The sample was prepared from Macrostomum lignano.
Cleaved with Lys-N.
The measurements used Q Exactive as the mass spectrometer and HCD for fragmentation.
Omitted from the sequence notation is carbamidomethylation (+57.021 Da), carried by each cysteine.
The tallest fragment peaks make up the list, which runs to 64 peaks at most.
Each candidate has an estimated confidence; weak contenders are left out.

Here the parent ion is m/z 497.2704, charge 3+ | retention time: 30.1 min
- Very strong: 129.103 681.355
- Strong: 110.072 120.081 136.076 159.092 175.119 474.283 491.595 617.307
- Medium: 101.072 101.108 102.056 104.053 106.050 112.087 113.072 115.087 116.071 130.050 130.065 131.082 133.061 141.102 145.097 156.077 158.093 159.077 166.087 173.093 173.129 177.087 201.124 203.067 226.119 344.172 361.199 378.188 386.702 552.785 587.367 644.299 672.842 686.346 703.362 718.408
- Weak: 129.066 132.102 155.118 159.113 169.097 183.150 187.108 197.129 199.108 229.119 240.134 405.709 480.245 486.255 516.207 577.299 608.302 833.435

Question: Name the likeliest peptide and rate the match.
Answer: KKERDDMLLWR (almost certain)

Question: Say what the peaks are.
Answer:
101.108,a_1
102.056,imm(E)
104.053,imm(M)
112.087,imm(R-NH3)
129.103,b_2 2+
158.093,y_1-NH3
159.092,imm(W)
175.119,y_1
344.172,y_2-NH3
361.199,y_2
378.188,b_6-NH3 2+
386.702,b_6 2+
474.283,y_3
491.595,p-NH3 3+
516.207,int. ERDD
552.785,y_8 2+
587.367,y_4
608.302,y_9-H2O 2+
617.307,y_9 2+
672.842,y_10-NH3 2+
681.355,y_10 2+
718.408,y_5
833.435,y_6

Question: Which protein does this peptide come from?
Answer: Translocon-associated protein subunit gamma (A0A1I8HH84), residues 109 to 119; number of other genes with the same peptide: 1.

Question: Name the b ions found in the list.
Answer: b2 and b6.

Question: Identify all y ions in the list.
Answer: y1, y2, y3, y4, y5, y6, y8, y9 and y10.